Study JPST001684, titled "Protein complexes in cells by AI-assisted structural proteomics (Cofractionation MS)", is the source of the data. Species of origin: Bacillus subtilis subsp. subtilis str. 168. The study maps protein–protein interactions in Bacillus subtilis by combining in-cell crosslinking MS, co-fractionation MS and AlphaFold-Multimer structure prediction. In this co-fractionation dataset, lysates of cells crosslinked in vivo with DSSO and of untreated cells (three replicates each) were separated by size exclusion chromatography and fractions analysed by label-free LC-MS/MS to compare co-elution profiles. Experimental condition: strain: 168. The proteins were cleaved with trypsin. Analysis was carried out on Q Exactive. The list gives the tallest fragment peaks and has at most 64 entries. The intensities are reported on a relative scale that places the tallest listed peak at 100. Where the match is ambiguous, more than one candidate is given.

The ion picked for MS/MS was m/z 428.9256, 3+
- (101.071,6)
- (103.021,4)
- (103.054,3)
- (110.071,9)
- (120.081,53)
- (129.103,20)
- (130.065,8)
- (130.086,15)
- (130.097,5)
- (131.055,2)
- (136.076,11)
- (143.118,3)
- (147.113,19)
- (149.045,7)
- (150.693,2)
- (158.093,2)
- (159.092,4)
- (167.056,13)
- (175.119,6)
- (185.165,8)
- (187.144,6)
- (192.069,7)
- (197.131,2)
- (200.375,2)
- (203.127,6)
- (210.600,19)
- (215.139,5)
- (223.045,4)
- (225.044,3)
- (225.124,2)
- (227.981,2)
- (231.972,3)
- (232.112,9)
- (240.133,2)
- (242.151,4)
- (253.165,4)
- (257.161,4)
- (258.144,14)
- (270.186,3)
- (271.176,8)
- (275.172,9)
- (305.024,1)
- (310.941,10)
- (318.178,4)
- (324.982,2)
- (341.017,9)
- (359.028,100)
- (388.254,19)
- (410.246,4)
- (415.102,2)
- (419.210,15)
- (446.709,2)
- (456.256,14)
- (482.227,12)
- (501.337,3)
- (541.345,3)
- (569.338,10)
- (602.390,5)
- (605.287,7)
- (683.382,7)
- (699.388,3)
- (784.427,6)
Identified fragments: 147.11 is y1 +K, 275.17 is y2 +Q, 388.25 is y3 +L, 501.34 is y4 +L, 602.39 is y5 +T, 456.26 is b4, 569.34 is b5 +L, 683.38 is b6 +N, 784.43 is b7 +T, 129.10 is y1-H2O, 130.09 is y1-NH3, 257.16 is y2-H2O, 258.14 is y2-NH3, 253.17 is b2-NH3, 541.35 is a5, 101.07 is Imm-Q
Putative peptide: IREGLNTLLQK - confident
Elemental formula: C56H101N17O17
Theoretical neutral mass: 1283.7561 Da
Explained intensity: 28%
Bonds covered: 7 of 10
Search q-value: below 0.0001
From protein: Argininosuccinate lyase (argH, O34858)
Protein positions: 59-69
Species: Bacillus subtilis
Measured neutral mass: 1283.755 Da